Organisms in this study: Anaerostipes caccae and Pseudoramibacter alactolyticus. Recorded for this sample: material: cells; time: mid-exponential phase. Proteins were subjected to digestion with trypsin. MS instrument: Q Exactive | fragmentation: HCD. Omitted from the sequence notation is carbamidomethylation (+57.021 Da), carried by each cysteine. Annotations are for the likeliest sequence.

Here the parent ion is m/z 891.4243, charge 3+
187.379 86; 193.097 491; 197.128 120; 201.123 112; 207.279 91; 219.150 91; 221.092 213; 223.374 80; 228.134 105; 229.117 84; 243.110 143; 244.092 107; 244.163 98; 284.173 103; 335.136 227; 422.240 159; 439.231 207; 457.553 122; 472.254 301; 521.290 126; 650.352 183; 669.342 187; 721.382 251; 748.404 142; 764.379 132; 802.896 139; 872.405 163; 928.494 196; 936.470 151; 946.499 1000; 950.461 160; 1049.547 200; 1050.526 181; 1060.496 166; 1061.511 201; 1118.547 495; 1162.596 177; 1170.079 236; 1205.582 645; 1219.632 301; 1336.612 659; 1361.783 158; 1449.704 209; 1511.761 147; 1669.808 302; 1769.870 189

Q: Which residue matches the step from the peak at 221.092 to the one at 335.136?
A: A residue mass of 114.043, that of asparagine (N), matches the observed gap of 114.044.

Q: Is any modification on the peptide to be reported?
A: No modifications to list.

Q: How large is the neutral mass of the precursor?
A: Result 2671.251 Da; calc: (m/z − 1.00728) × 3.

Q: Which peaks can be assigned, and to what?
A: 193.097 [a2], 197.128 [int(PV)], 221.092 [b2], 243.110 [int(NQ)], 284.173 [y2], 335.136 [b3], 439.231 [int(PVNQ)], 472.254 [y4], 669.342 [int(PVNQMV)], 748.404 [y6], 928.494 [y8-18], 946.499 [y8], 950.461 [y17(2+)], 1060.496 [b10], 1061.511 [y9], 1118.547 [y10], 1205.582 [y11], 1336.612 [b12], 1449.704 [y13], 1669.808 [y15]

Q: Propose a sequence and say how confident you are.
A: GYNPVNQMVGYIMSGDPTYITSHK
ID confidence: 99%
Next best: nothing close

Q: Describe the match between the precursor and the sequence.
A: A theoretical m/z of 891.4210 puts the error at +3.7 ppm.